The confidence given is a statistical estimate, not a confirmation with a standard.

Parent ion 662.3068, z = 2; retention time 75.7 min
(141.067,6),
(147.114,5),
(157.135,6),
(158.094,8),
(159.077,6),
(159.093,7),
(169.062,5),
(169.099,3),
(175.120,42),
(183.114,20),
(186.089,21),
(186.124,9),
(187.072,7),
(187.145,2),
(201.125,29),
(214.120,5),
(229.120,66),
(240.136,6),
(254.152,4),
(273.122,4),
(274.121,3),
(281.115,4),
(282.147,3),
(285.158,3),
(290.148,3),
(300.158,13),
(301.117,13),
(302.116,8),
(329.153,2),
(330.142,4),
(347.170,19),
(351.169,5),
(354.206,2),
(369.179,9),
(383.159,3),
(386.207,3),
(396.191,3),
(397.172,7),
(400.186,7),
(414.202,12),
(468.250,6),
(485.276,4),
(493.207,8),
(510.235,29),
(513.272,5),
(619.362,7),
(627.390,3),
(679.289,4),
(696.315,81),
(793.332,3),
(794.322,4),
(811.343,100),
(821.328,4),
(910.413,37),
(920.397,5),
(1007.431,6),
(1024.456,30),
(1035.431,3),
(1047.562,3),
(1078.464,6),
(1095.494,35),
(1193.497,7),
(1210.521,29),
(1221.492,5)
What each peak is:
y1 +R: 175.120
y2 +D: 290.148
y3 +G: 347.170
y4 +Y: 510.235
y5 +W: 696.315
y6 +D: 811.343
y7 +V: 910.413
y8 +N: 1024.456
y9 +A: 1095.494
y10 +D: 1210.521
b2 +LD: 229.120
b3 +A: 300.158
b4 +N: 414.202
b5 +V: 513.272
y1-NH3: 158.094
y2-NH3: 273.122
y3-NH3: 330.142
y4-NH3: 493.207
y5-NH3: 679.289
y6-H2O: 793.332
y6-NH3: 794.322
y8-NH3: 1007.431
y9-NH3: 1078.464
y10-NH3: 1193.497
b3-H2O: 282.147
b4-H2O: 396.191
b4-NH3: 397.172
a2: 201.125
a4: 386.207
a5: 485.276
DA-CO internal: 159.077
AN internal: 186.089
NV-CO internal: 186.124
DA internal: 187.072
NV internal: 214.120
DW-CO internal: 274.121
ANV internal: 285.158
DAN internal: 301.117
DW internal: 302.116
DANV internal: 400.186
W immonium: 159.093
Best match: LDANVDWYGDR (99%)
Modifications: none | Matched intensity: 85% | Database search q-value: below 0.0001 | Measured neutral mass: 1322.599 Da | Order taken from the database: none

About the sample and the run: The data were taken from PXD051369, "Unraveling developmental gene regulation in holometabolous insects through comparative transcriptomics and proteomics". Sample origin: Bombyx mori. Recorded for this sample: material: whole animal; time: egg, freshly laid (white); stage: egg. Digestion: trypsin. Fragmentation by HCD; spectra measured on Orbitrap Exploris 480.